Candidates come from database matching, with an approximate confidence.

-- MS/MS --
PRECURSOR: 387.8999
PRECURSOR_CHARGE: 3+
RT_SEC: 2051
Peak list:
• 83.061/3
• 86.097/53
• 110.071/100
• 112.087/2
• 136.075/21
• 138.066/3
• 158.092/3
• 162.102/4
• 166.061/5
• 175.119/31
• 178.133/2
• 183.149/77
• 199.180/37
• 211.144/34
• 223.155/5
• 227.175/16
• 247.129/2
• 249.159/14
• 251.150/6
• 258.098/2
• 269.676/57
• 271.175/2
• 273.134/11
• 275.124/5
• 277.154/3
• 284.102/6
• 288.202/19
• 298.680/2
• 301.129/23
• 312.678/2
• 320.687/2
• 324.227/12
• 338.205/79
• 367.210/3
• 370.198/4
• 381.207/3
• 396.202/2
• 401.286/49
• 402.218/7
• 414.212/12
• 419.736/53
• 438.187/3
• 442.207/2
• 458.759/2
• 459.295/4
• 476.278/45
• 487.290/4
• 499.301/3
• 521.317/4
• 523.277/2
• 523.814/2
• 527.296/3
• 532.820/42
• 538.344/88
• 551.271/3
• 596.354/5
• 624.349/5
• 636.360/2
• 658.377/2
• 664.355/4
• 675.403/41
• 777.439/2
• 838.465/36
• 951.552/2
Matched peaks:
86.097: L/I immonium
110.071: H immonium
112.087: R-17 immonium
136.075: Y immonium
158.092: y1-17
175.119: y1
183.149: a2
199.180: internal LI-28
211.144: b2
223.155: internal HL-28
227.175: internal LI
247.129: internal HH-28
249.159: internal IY-28
251.150: internal HL
269.676: y4^2+
271.175: y2-17
273.134: internal YH-28
275.124: internal HH
277.154: internal IY
288.202: y2
301.129: internal YH
312.678: b5^2+
324.227: b3
338.205: y5^2+
381.207: b6^2+
401.286: y3
414.212: internal IYH
419.736: y6^2+
438.187: internal YHH
459.295: a4
476.278: y7^2+
487.290: b4
521.317: y4-17
527.296: internal LIYH
532.820: y8^2+
538.344: y4
551.271: internal IYHH
596.354: a5
624.349: b5
658.377: y5-17
675.403: y5
838.465: y6
951.552: y7
Hits:
1. PLIYHHLLR (fairly confident, 90%)
Elemental formula: C56H88N16O11; Theoretical neutral mass: 1160.6818 Da; Cleavages seen: 8 of 8; Species: Homo sapiens; Order taken from the database: none

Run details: Sample organism: Homo sapiens. Sample conditions: strain: HEK293T; material: cells. Fragment ions were generated by HCD.